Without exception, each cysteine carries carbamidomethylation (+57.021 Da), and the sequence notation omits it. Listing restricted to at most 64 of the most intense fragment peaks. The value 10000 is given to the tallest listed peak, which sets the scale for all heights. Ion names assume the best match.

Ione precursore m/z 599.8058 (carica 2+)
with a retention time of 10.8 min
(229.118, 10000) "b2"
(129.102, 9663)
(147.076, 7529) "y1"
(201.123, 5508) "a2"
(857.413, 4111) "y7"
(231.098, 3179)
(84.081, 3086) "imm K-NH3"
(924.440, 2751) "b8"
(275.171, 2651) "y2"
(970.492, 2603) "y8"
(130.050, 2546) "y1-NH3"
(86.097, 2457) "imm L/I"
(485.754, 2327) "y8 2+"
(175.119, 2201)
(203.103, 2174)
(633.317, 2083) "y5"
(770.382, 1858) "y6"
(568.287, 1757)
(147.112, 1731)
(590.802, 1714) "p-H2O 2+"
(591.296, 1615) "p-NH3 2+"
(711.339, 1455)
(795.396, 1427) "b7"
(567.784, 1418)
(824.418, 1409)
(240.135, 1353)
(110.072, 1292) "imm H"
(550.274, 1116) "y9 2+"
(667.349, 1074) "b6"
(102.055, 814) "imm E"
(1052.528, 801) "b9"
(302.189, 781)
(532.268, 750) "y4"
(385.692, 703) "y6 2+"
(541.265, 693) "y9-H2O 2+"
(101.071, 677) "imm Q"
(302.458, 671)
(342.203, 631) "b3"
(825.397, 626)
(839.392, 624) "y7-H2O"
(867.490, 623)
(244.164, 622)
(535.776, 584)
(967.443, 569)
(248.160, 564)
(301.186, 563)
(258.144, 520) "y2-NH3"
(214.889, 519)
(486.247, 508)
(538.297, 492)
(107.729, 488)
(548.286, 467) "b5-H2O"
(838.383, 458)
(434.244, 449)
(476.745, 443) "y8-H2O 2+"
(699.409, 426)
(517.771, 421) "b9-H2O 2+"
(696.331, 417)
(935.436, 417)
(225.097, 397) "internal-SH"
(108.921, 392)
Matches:
1. VEISHTQEKQ	0.99
Mods: none
Molecular formula: C50H83N15O19
Precursor error: -1.6 ppm
Backbone bonds with an ion: 9 of 9
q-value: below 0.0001
Protein: ATP synthase-coupling factor 6, mitochondrial (100113544, A0A7M6UVT3)
Organism: Nasonia vitripennis
Residues whose order the peaks leave open: none

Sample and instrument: Material from Nasonia vitripennis was analysed. Peptides were produced with trypsin as the protease. The experiment used Q Exactive HF as its mass spectrometer.